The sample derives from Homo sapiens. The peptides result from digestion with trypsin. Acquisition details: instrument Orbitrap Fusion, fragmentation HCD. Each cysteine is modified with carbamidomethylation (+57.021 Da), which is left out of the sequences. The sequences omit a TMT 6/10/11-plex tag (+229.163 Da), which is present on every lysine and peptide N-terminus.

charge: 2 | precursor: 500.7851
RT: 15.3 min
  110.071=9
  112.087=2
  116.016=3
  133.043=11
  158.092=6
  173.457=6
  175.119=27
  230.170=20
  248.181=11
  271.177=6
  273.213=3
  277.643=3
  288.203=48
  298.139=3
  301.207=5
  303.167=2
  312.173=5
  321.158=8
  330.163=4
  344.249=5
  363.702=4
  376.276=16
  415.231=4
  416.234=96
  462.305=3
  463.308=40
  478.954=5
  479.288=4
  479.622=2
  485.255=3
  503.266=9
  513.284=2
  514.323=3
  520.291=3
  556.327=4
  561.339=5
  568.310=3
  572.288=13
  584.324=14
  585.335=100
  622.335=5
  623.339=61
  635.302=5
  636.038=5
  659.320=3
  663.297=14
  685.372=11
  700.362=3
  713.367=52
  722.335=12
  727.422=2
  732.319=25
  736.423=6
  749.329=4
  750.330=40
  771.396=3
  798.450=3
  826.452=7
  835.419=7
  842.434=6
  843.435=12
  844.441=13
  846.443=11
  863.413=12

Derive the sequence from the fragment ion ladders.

The precursor appears at m/z 500.7851 with charge 2+; its neutral mass is 999.556 Da.

In the y series, reading runs from the C-terminus and begins at water plus a proton (19.018):
y1 175.119: +156.101 = R
y2 288.203: +113.084 = L/I
y ion 585.335: +297.132 = an unread stretch
y ion 700.362: +115.027 = D
Remaining mass between the last y ion and MH+: 300.20 = A with the terminal +229.16

b series | from N-terminus | start H+ (1.007):
b1 301.207: +300.200 = A with the terminal +229.16
b2 416.234: +115.027 = D
b3 513.284: +97.050 = P
b4 584.324: +71.040 = A
b5 713.367: +129.043 = E
b6 826.452: +113.085 = L/I
From the final b ion to the full peptide (MH+, water subtracted): 156.10 = R

The peptide in the match is ADPAELR, at 999.555 Da by calculation. Telling L from I takes more than these masses.

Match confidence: 95%
Fragment annotation: y1+ at 175.119; y2+ at 288.203; y5+ at 585.335; y6+ at 700.362; b1+ at 301.207; b2+ at 416.234; b3+ at 513.284; b4+ at 584.324; b5+ at 713.367; b6+ at 826.452; y1-NH3+ at 158.092; y2-NH3+ at 271.177; y5-NH3+ at 568.310; a1+ at 273.213; a4+ at 556.327; a5+ at 685.372; a6+ at 798.450; int. PAE at 298.139; immonium R-NH3 at 112.087; intact tag at 230.170